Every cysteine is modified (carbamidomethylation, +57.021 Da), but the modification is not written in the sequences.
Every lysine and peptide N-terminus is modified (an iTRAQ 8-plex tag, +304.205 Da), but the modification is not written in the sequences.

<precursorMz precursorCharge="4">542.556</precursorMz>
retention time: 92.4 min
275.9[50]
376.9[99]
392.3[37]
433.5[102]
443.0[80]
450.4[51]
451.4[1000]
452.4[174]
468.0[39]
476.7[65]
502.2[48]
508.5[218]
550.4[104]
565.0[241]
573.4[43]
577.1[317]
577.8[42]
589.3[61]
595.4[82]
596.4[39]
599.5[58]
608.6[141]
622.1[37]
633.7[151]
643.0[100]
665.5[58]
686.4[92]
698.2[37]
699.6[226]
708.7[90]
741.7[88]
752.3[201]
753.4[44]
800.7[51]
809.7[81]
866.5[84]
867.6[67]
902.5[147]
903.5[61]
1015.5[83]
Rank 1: SFFSEIISSISDVK - almost certain
Formula: C85[13C]14H159N21[15N]2O30
Monoisotopic mass: 2166.2034 Da
Backbone bonds with an ion: 11 of 13
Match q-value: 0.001
Observed mass: 2166.195 Da
Order not fixed by the main ion series: S9-I10
Assignments: 275.9 = y2^2+ | 376.9 = y4^2+ | 392.3 = b1 | 433.5 = y5^2+ or y1-18 | 451.4 = y1 | 452.4 = y1 isotope | 508.5 = b6^2+ | 550.4 = y2 | 565.0 = b7^2+ | 577.1 = y8^2+ | 599.5 = b8-18^2+ | 608.6 = b8^2+ | 633.7 = y9^2+ | 643.0 = b9-18^2+ | 665.5 = y3 | 686.4 = b3 | 698.2 = y10^2+ | 699.6 = b10-18^2+ | 708.7 = b10^2+ | 741.7 = y11^2+ | 752.3 = y4 or b11^2+ | 800.7 = b12-18^2+ | 809.7 = b12^2+ | 902.5 = b5 | 903.5 = b5 isotope | 1015.5 = b6

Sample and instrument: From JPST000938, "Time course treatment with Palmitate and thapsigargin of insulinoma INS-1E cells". The biological material was derived from Rattus rattus. The sample: material: INS-1E insulinoma cells; strain: INS-1E. Peptides were produced with trypsin as the protease. Data were collected with CID fragmentation on LTQ Orbitrap Velos. Fragment tolerance: 0.5 m/z.